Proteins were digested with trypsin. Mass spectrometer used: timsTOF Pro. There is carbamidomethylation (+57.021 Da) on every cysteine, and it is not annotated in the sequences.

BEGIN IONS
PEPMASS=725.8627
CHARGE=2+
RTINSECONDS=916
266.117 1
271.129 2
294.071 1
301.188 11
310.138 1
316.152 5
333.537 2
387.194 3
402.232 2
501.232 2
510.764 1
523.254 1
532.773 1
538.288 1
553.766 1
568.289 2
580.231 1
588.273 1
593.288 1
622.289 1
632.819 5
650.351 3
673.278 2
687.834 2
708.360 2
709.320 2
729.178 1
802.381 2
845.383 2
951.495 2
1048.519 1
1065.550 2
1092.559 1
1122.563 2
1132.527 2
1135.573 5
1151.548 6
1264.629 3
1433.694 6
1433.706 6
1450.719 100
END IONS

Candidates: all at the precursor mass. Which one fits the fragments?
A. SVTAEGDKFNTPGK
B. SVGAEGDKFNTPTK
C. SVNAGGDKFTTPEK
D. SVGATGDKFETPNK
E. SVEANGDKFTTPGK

The answer is SVEANGDKFTTPGK, option E.

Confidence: 99%
Labelled peaks: y3 at 301.188, b3 at 316.152, b4 at 387.194, y4 at 402.232, b5 at 501.232, y10++ at 532.773, y11++ at 568.289, y12++ at 632.819, y6 at 650.351, b7 at 673.278, b11-H2O at 1132.527, y11 at 1135.573, y12 at 1264.629, p at 1450.719